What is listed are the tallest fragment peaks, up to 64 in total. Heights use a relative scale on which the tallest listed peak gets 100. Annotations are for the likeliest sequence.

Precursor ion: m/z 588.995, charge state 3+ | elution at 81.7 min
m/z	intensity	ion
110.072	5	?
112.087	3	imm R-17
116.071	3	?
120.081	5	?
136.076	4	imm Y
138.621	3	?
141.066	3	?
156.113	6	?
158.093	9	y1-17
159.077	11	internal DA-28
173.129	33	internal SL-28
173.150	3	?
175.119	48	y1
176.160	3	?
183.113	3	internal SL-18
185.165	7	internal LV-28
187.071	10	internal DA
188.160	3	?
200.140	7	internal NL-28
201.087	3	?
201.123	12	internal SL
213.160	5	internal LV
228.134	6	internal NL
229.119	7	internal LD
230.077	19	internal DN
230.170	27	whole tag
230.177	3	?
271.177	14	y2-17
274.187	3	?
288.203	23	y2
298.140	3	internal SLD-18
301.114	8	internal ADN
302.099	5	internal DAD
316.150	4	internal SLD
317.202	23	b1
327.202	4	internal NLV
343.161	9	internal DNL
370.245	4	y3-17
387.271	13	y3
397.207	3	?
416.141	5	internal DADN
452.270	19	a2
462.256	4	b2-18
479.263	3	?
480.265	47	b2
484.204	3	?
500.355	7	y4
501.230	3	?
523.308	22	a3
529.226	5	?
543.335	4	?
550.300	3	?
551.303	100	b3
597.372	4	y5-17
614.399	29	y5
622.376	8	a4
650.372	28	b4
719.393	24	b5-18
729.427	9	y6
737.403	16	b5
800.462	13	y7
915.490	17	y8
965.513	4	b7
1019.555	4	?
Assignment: (tmt)-SYAVSLDADNLVLR (99%)
Modified residues: a TMT 6/10/11-plex tag on the N-terminus
Monoisotopic mass: 1763.9621 Da
Explained intensity: 90%
Cleavages seen: 13 of 13
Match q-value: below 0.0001
Precursor neutral mass: 1763.963 Da
Residues the ladder does not order: none

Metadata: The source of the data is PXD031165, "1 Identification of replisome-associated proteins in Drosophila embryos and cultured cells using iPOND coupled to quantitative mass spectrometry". Sample from Drosophila melanogaster. Conditions of this sample: material: whole embryos; time: 3-5 h after egg laying (post-MZT); extract: iPOND streptavidin pull-down of EdU-labelled nascent chromatin; multiplexed conditions: EdU pulse and thymidine chase replicates. Protein digestion was performed with trypsin. Tandem mass spectra were obtained by HCD.